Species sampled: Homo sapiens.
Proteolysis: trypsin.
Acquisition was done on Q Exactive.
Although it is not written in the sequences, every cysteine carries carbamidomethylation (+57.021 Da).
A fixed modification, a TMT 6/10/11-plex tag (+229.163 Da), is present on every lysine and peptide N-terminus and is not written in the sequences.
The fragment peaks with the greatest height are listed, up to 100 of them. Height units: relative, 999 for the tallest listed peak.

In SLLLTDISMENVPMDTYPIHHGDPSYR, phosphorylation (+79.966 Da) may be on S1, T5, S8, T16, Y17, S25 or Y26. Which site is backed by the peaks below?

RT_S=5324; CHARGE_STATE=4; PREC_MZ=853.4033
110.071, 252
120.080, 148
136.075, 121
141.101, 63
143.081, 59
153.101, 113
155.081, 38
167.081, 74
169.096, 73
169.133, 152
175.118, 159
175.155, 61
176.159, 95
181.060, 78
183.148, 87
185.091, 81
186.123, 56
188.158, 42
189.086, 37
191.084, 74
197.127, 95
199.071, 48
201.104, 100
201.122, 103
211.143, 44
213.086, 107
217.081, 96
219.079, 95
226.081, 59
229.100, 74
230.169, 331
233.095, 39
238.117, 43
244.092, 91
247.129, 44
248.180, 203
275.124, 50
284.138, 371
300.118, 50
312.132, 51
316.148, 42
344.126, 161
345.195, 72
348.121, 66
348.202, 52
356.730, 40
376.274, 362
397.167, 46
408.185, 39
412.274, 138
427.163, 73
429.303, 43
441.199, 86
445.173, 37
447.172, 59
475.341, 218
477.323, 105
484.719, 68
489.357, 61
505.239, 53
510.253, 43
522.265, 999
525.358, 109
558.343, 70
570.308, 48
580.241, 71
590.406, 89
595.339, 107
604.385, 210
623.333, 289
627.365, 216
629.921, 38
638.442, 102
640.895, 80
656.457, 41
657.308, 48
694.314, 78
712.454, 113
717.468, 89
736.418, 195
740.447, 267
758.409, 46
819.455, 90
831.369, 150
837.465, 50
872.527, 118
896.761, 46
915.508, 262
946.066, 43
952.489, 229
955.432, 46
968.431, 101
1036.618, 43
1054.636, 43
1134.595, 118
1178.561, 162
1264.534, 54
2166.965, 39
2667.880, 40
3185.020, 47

When tested against b1 at 397.167, b3 at 623.333 and b4 at 736.418, the placement at S1 holds and the placement at T5 does not. b3 at 623.333, b4 at 736.418 and b6 at 952.489 can be matched with the modification on S1, but not with it on S8. S1 fits b3 at 623.333, b4 at 736.418 and b6 at 952.489; the alternative, T16, fails to. Position of the modification: S1. Written out: S(+79.97)LLLTDISMENVPMDTYPIHHGDPSYR.

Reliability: near certain
Peak labels: imm H (110.07), imm Y (136.08), y1 (175.12), intact tag (230.17), int DPS (300.12), int DIS (316.15), int PMD (344.13), int SME (348.12), int PIH (348.20), b1 (397.17), y3-NH3 (408.19), b2-H3PO4 (412.27), int PMDT (445.17), int HHGD (447.17), y8++ (484.72), y4-NH3 (505.24), b2 (510.25), y4 (522.27), b3-H3PO4 (525.36), a3 (595.34), b3 (623.33), b4-H3PO4 (638.44), int PIHHGD (657.31), y6 (694.31), b4 (736.42), b5-H2O (819.46), y7 (831.37), b5 (837.47), b6 (952.49), y8 (968.43), b8-H3PO4 (1054.64), b8-H2O (1134.60), y10 (1178.56)